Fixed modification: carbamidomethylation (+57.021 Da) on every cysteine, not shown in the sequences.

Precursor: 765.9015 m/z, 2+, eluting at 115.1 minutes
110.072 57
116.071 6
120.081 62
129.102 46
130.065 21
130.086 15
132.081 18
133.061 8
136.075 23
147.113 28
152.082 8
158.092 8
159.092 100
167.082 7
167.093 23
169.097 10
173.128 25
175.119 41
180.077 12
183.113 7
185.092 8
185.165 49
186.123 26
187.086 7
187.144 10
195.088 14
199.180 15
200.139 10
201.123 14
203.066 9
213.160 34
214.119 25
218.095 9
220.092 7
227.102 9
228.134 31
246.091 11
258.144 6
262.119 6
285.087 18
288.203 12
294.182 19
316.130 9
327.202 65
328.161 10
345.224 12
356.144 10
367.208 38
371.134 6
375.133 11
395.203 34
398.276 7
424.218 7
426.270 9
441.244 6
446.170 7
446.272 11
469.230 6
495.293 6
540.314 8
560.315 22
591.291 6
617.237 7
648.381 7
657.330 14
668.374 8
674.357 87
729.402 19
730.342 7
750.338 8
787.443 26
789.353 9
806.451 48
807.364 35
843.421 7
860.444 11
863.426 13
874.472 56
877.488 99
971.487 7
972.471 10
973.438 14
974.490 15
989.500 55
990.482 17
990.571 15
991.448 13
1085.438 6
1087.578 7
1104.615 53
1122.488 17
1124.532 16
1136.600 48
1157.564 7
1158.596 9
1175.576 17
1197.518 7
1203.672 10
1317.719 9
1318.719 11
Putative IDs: {"SLGHPEEIFNLFK": "high"}
Formula: C72H107N17O20
Calculated mass: 1529.7878 Da
Mass error: +0.4 ppm
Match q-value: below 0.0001
Species: Dicentrarchus labrax
Order taken from the database: S1-L2, P5-E7, F9-N10
Peaks accounted for: 147.113 y1 | 294.182 y2 | 668.374 y5 | 1136.600 y9 | 201.123 b2 | 258.144 b3 | 395.203 b4 | 750.338 b7 | 863.426 b8 | 1124.532 b10 | 129.102 y1-H2O | 130.086 y1-NH3 | 657.330 y11-NH3++ | 183.113 b2-H2O | 173.128 a2 | 367.208 a4 | 110.072 imm(H) | 120.081 imm(F)
Probable co-eluting peptide: VINVNIAGTFNVIR/2 at m/z 765.44, with 175.119 y1 | 213.160 b2 | 288.203 y2 | 327.202 b3 | 426.270 b4 | 540.314 b5 | 648.381 y5 | 806.451 y7 | 877.488 y8 | 990.571 y9 | 1104.615 y10 | 1317.719 y12

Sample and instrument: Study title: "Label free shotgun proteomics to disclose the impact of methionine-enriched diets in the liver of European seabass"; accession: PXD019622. This one is from Dicentrarchus labrax. The sample: material: liver; time: 85 days of feeding. Cleaved with trypsin. Run on Q Exactive.